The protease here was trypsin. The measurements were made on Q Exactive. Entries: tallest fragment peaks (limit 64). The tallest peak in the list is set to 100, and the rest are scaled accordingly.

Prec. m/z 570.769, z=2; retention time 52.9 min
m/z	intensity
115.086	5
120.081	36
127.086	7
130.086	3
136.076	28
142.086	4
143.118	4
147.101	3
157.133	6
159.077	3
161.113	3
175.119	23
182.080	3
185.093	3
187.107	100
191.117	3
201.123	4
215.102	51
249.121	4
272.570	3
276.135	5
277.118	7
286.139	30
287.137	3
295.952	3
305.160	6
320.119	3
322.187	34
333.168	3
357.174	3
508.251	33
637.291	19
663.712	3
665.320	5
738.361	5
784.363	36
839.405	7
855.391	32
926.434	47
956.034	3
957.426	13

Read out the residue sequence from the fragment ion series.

The neutral mass is 1139.523 Da for the 2+ precursor at m/z 570.769.

Starting from water plus a proton (19.018), the y series reads from the C-terminus:
y1 175.119: +156.101 = R
y2 322.187: +147.068 = F
y 508.251: +186.064 = a mass that would fit W, or A + D, or E + G
y 637.291: +129.040 = E
y 784.363: +147.072 = F
y 855.391: +71.028 = A
y 926.434: +71.043 = A
The gap from the last y ion to the whole peptide (MH+) is 214.10, which corresponds to a mass that would fit D + V

b series read N-terminus first; origin at a proton (1.007):
b2 215.102: +214.095 = a mass that would fit D + V
b3 286.139: +71.037 = A
b4 357.174: +71.035 = A

So far the sequence reads [gap 214.095]AAFE[gap 186.064]FR, with masses in place of the unread parts.

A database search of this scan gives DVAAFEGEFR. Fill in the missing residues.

214.095 Da is DV, whose residues add up to 214.095.
186.064 Da is GE, whose residues add up to 186.064.
The peptide's calculated mass is 1139.525 Da.

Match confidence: confident
Fragment annotation: 175.119 is y1 | 322.187 is y2 | 508.251 is y4 | 637.291 is y5 | 784.363 is y6 | 855.391 is y7 | 926.434 is y8 | 215.102 is b2 | 286.139 is b3 | 357.174 is b4 | 305.160 is y2-NH3 | 187.107 is a2 | 249.121 is internal FE-CO | 277.118 is internal FE | 120.081 is imm F